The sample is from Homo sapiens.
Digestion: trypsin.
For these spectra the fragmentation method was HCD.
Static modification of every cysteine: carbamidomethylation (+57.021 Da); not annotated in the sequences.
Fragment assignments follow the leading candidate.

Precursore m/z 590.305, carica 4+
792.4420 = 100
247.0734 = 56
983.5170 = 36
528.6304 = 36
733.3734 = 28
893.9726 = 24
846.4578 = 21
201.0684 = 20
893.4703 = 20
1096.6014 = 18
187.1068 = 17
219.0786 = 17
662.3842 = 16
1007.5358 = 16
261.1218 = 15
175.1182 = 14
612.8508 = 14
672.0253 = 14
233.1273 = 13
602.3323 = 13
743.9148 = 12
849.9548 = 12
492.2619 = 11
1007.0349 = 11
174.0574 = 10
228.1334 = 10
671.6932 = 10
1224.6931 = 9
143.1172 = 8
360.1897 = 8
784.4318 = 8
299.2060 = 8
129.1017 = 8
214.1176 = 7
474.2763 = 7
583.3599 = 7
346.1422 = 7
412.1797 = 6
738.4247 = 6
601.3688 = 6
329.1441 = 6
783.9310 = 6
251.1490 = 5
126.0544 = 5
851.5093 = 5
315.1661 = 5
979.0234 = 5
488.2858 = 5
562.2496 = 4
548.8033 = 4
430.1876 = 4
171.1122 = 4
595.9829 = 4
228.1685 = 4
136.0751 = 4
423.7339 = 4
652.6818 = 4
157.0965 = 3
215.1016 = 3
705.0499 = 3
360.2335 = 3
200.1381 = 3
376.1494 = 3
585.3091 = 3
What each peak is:
| m/z | ion |
|---|---|
| 129.1017 | internal VG-CO |
| 136.0751 | Y immonium |
| 143.1172 | internal GL-CO |
| 157.0965 | internal VG |
| 171.1122 | internal GL |
| 175.1182 | y1+ |
| 187.1068 | internal DV-CO |
| 214.1176 | internal VGG |
| 215.1016 | internal DV |
| 219.0786 | a2+ |
| 228.1334 | internal GGL |
| 228.1685 | internal VK |
| 233.1273 | internal PY-CO |
| 247.0734 | b2+ |
| 251.1490 | internal IH |
| 261.1218 | internal PY |
| 315.1661 | internal GGLS |
| 329.1441 | internal DVGG |
| 346.1422 | b3+ |
| 360.1897 | internal PYV |
| 360.2335 | y3+ |
| 376.1494 | internal DPY |
| 423.7339 | y7++ |
| 474.2763 | y4+ |
| 488.2858 | internal PYVK |
| 492.2619 | y8++ |
| 528.6304 | y13+++ |
| 548.8033 | y9++ |
| 585.3091 | y5-NH3+ |
| 595.9829 | y15+++ |
| 601.3688 | internal PYVKI |
| 602.3323 | y5+ |
| 612.8508 | y10++ |
| 652.6818 | y17+++ |
| 662.3842 | y11++ |
| 671.6932 | y18+++ |
| 672.0253 | y18+++ isotope |
| 733.3734 | y6+ |
| 738.4247 | internal PYVKIH |
| 743.9148 | y12++ |
| 783.9310 | y13-NH3++ |
| 784.4318 | y13-NH3++ isotope |
| 792.4420 | y13++ |
| 846.4578 | y7+ |
| 849.9548 | y14++ |
| 893.4703 | y15++ |
| 893.9726 | y15++ isotope |
| 983.5170 | y8+ |
| 1007.0349 | y18++ |
| 1007.5358 | y18++ isotope |
| 1096.6014 | y9+ |
| 1224.6931 | y10+ |
Call: MDVGGLSDPYVKIHLMQNGKR (99%)
Molecular formula: C102H168N30O30S2; Calculated monoisotopic mass: 2357.1984 Da; Intensity explained: 90%